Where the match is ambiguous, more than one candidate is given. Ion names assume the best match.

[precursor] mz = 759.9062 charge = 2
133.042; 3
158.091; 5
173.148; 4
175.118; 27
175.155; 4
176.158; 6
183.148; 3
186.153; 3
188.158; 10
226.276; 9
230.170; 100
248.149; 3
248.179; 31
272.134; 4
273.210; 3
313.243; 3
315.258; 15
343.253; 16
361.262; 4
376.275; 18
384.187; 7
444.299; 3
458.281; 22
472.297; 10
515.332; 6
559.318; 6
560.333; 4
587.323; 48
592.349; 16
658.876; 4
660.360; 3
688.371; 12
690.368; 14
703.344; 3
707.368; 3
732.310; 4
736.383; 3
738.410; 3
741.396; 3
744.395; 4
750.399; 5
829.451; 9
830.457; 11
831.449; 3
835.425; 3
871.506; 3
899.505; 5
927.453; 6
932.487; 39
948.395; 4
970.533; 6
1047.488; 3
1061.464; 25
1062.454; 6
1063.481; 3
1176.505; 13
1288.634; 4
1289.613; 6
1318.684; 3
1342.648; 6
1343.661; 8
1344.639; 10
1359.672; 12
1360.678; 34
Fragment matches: 376.275 (y1 +K(+229.16)), 592.349 (y3 +SE), 707.368 (y4 +D), 835.425 (y6 +GA), 932.487 (y7 +P), 343.253 (b1 +(+229.16)-L), 472.297 (b2 +E), 587.323 (b3 +D), 741.396 (b5 +PG), 927.453 (b7 +AD), 315.258 (a1), 444.299 (a2), 230.170 (tag ion)
Likeliest peptide: (+229.16)-LEDPGADSEK(+229.16) - 0.99
PTMs: a TMT 6/10/11-plex tag on the N-terminus and a TMT 6/10/11-plex tag on K10; Monoisotopic mass: 1517.7979 Da; Bonds covered: 8 of 9; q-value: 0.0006; Source protein: Homeobox protein DLX-1 (DLX1, P56177); Protein's organism: Homo sapiens; Order taken from the database: S8-E9

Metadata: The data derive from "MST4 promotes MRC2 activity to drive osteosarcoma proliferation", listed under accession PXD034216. Sample: Homo sapiens. Sample details: strain: SaOS-2; material: osteosarcoma cells; tmt mix: MST4 overexpression and empty vector control, three replicates each. The peptides come from proteins digested with trypsin. For these measurements the instrument was Orbitrap Fusion and fragmentation was done by HCD.